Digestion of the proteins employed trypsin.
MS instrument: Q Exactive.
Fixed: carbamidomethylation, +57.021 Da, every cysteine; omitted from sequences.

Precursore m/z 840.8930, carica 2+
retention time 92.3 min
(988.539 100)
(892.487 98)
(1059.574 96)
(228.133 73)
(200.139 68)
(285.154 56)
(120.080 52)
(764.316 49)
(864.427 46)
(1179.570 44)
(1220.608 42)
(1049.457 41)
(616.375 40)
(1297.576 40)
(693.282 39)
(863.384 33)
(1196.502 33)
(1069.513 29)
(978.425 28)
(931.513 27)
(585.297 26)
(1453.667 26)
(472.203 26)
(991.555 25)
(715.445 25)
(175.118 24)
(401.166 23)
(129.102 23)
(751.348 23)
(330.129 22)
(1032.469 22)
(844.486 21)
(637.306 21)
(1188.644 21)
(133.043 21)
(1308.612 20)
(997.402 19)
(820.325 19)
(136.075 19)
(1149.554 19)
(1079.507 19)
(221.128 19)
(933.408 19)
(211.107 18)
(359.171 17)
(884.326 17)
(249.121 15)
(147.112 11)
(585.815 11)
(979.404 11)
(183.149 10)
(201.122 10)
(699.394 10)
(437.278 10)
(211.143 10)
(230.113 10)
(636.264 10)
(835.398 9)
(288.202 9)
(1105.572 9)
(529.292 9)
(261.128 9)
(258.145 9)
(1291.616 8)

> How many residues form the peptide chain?
Its length is 16 residues.

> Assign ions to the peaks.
[(147.11, "y1 +K"), (636.26, "y5"), (693.28, "y6 +G"), (764.32, "y7 +A"), (863.38, "y8 +V"), (978.43, "y9 +D"), (1049.46, "y10 +A"), (1196.50, "y11 +F"), (1297.58, "y12 +T"), (1453.67, "y14 +GV"), (228.13, "b2 +NI"), (285.15, "b3 +G"), (129.10, "y1-H2O"), (201.12, "y2-NH3"), (211.11, "b2-NH3"), (200.14, "a2"), (258.15, "int GVT"), (330.13, "int EEA"), (120.08, "F immonium"), (133.04, "C(cam) immonium")]

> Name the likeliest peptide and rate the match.
NIGVTFADVAGCEEAK
Confidence in the match: highly likely

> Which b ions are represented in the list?
b2 and b3.

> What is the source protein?
AFG3 (MEDL_41288, A0A8S3TA38), residues 1548 to 1563.

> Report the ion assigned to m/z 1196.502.
m/z 1196.502 is due to y11, that is, the last 11 residues (FADVAGCEEAK), charge 1+.